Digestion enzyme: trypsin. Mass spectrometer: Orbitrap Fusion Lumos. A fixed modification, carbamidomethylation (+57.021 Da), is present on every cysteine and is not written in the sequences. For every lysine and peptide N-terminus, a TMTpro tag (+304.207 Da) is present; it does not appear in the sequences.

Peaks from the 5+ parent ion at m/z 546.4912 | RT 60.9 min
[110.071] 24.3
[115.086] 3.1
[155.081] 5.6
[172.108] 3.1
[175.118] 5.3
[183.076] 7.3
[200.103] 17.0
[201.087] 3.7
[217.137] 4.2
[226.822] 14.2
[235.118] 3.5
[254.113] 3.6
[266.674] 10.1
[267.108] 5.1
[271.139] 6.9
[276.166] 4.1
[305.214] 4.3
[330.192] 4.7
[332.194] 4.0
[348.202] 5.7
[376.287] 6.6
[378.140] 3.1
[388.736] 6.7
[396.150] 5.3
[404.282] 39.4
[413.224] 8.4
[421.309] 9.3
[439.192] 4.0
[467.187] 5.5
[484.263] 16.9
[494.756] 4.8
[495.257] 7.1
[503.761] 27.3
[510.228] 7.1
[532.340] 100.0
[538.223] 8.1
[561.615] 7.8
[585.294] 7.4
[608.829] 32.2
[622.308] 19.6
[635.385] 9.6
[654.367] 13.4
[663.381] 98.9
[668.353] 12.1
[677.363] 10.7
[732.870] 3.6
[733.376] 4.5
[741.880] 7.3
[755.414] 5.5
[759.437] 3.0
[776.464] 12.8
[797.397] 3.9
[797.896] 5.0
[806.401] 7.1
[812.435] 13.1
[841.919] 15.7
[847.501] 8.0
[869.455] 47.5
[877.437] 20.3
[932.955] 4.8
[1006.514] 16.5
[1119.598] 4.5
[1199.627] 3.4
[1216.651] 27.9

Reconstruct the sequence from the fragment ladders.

Charge 5+ and m/z 546.4912 put the neutral mass of the precursor at 2727.420 Da.

y-ion series, C-terminus onward, starting at 19.018 (water plus a proton):
y1 175.118: +156.100 = R
y2 276.166: +101.048 = T
y3 413.224: +137.058 = H
y4 484.263: +71.039 = A
y6 654.367: +170.104 = possibly A + V, or G + L/I (order not shown)
y7 755.414: +101.047 = T
y8 812.435: +57.021 = G
y9 869.455: +57.020 = G
y10 1006.514: +137.059 = H
y11 1119.598: +113.084 = L/I
y12 1216.651: +97.053 = P
MH+ minus the last y ion: 1511.78 = a gap, left open

The b ladder begins at 1.007 (a proton) and is read from the N-terminus:
b1 404.282: +403.275 = V with the terminal +304.21
b2 532.340: +128.058 = Q
b3 663.381: +131.041 = M
b4 776.464: +113.083 = L/I
b5 847.501: +71.037 = A

b 847.501 plus y 1216.651 differs from the neutral mass plus two protons by 665.28 = a gap, left open

What the steps support is VQMLA<gap 665.28>PLHGGT<gap 170.104>AHTR; they leave the rest open. Each L may be isoleucine.

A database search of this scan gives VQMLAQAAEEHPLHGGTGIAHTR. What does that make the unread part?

The gap of 665.28 is QAAEEH, calculated 665.277.
The gap of 170.104 is GI, calculated 170.106.
Calculated mass 2727.420 Da; observed 2727.420 Da.

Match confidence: 99%
What each peak is: 175.118: y1 +R, 276.166: y2 +T, 413.224: y3 +H, 484.263: y4 +A, 654.367: y6 +GI, 755.414: y7 +T, 812.435: y8 +G, 869.455: y9 +G, 1006.514: y10 +H, 503.761: y10++, 1119.598: y11 +L, 1216.651: y12 +P, 608.829: y12++, 677.363: y13++ +H, 741.880: y14++ +E, 806.401: y15++ +E, 841.919: y16++ +A, 561.615: y16+++, 877.437: y17++ +A, 585.294: y17+++, 404.282: b1 +V, 532.340: b2 +Q, 663.381: b3 +M, 776.464: b4 +L, 847.501: b5 +A, 494.756: y10-H2O++, 1199.627: y12-NH3, 668.353: y13-H2O++, 732.870: y14-H2O++, 797.397: y15-H2O++, 932.955: y18-NH3++, 759.437: b4-NH3, 376.287: a1, 635.385: a3, 172.108: internal AQ-CO, 183.076: internal AE-H2O, 200.103: internal AQ, 201.087: internal AE, 235.118: internal HP, 267.108: internal EH, 271.139: internal AQA, 348.202: internal HPL, 378.140: internal EEH-H2O, 396.150: internal EEH, 467.187: internal AEEH, 110.071: imm. H, 305.214: whole tag, 733.376: y14-H2O++ iso1, 797.896: y15-H2O++ iso1